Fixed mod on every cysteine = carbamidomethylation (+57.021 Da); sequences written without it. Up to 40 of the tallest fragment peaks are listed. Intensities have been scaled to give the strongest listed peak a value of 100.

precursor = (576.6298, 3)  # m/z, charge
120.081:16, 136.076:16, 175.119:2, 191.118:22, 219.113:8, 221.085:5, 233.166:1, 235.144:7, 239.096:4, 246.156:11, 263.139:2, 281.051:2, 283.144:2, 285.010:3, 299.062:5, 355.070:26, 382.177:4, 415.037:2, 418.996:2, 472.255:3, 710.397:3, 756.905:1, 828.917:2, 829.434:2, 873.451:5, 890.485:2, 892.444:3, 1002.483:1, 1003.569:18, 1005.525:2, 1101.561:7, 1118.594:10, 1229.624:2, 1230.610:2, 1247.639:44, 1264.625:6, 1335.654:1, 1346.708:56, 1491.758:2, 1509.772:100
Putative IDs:
  AFYVEDLYVRPEAR [high, 99%]
Modifications: none; Monoisotopic mass: 1726.8679 Da; Intensity explained: 83%; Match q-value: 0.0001; Neutral mass: 1726.868 Da; Residues whose order the peaks leave open: Y8-R10, P11-E12
Ion assignments:
- y12, 1509.772
- y11, 1346.708
- y10, 1247.639
- a2, 191.118
- y8, 1003.569
- imm(F), 120.081
- imm(Y), 136.076
- y2, 246.156
- y9, 1118.594
- b2, 219.113
- y9-NH3, 1101.561
- int(YV-CO), 235.144
- y7-NH3, 873.451
- b3, 382.177
- y6-NH3, 710.397
- y4, 472.255
- y1, 175.119
- y13^2, 828.917
- int(YV), 263.139
- y7, 890.485
- y10-H2O, 1229.624
- y10-NH3, 1230.610
- y12-H2O, 1491.758

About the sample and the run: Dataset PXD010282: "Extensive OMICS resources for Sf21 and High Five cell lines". The study's record names Spodoptera frugiperda and Trichoplusia ni. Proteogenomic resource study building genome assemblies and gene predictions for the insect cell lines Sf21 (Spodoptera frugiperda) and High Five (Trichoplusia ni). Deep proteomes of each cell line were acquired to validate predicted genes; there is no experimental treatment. The sample: strain: High Five; material: cells; extract: tryptic peptides, high pH reversed-phase prefractionated; method: MaxQuant Andromeda peak list, HCD FTMS. Cleavage enzyme: trypsin. The software merged each recognised isotope cluster into one peak at charge 1.